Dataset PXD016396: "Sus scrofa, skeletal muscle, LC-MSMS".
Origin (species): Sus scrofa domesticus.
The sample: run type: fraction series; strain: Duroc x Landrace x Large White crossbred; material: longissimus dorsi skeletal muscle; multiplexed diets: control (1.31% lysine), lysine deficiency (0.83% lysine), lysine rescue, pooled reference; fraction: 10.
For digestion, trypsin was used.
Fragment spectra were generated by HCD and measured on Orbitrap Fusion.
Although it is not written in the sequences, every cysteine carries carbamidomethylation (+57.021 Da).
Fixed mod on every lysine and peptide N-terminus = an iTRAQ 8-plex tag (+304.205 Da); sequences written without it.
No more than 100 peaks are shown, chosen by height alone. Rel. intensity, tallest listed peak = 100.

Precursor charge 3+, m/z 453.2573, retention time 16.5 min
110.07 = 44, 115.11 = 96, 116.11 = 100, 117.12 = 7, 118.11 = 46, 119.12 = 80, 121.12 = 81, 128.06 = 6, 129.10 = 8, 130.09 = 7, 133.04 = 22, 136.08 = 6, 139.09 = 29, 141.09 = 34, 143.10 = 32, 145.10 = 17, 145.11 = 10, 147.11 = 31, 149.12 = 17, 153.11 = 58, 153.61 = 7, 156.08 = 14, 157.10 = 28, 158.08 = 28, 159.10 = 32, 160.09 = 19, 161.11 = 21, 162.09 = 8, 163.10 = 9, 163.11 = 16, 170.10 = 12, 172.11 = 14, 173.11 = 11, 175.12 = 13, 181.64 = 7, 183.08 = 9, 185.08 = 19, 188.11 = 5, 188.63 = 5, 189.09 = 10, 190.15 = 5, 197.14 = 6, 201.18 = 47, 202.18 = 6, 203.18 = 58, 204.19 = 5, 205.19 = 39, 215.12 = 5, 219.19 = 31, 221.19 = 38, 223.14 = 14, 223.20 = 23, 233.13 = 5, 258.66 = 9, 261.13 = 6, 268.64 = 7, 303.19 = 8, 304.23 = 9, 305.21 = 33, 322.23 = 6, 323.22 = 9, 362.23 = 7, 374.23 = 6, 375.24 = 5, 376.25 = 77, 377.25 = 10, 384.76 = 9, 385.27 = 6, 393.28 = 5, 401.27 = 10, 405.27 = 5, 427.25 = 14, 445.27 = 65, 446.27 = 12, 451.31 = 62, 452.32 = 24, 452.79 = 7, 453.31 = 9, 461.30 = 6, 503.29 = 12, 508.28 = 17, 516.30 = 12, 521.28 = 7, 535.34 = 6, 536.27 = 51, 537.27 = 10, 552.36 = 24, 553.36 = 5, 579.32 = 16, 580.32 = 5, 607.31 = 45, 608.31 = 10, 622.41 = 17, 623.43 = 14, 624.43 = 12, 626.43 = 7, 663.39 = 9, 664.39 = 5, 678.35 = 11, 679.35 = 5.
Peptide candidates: {"ACAAQTK": 0.99}
Elemental formula: C43[13C]14H100N16[15N]2O17S
Monoisotopic mass: 1356.7645 Da
Error: -10.6 ppm
Matched intensity: 42%
Cleavages seen: 6 of 6
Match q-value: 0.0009
Precursor neutral mass: 1356.750 Da
Residues the ladder does not order: none
Labelled peaks: 451.31 y1, 552.36 y2, 376.25 b1, 536.27 b2, 607.31 b3, 678.35 b4, 535.34 y2-NH3, 663.39 y3-NH3, 508.28 a2, 579.32 a3, 133.04 imm. C(cam), 305.21 cleaved tag, 115.11 reporter, 116.11 reporter, 117.12 reporter, 118.11 reporter, 119.12 reporter, 121.12 reporter, 377.25 b1 isotope, 452.32 y1 isotope, 553.36 y2 isotope, 580.32 a3 isotope, 608.31 b3 isotope, 664.39 y3-NH3 isotope, 679.35 b4 isotope